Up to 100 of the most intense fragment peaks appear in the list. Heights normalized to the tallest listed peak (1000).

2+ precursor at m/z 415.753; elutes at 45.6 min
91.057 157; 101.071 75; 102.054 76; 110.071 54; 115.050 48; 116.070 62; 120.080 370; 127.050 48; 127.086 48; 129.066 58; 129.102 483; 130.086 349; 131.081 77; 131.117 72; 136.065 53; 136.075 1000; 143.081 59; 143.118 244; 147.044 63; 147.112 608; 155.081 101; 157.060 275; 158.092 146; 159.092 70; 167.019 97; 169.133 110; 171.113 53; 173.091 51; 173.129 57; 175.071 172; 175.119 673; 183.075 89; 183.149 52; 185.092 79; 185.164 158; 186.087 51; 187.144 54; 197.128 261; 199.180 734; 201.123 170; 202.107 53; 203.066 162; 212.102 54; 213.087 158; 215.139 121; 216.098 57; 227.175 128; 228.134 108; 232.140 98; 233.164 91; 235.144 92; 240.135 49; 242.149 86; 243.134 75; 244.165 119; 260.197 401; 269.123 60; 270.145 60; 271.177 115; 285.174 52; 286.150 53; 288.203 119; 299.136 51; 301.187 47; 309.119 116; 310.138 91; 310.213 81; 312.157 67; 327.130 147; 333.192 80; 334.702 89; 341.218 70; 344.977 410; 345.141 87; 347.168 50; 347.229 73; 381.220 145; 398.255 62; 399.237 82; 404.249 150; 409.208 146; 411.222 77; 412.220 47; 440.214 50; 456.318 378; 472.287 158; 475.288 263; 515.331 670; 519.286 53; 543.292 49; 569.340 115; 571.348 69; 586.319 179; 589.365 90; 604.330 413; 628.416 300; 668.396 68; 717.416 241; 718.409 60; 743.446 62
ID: LLEAGSLK
ID confidence: 0.60
Competing matches: LLESQIK (confidence 0.35)
The evidence is split between these peptides.
Neutral mass: 829.491 Da
Interpreted peaks (first sequence): 147.112 is y1, 260.197 is y2, 347.229 is y3, 404.249 is y4, 475.288 is y5, 604.330 is y6, 717.416 is y7, 227.175 is b2, 129.102 is y1-H2O, 130.086 is y1-NH3, 586.319 is y6-H2O, 199.180 is a2, 216.098 is int(AGS), 345.141 is int(EAGS), 102.054 is immonium E

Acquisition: Species: Homo sapiens. The sample: strain: OSU-CLL; material: cells; treatment: alkyne-tagged analog 19; time: 2 h; extract: click-chemistry biotin azide streptavidin pull-down, tryptic digest. Proteins were subjected to digestion with trypsin. The instrument in this experiment was Orbitrap Fusion Lumos; ions were fragmented by HCD.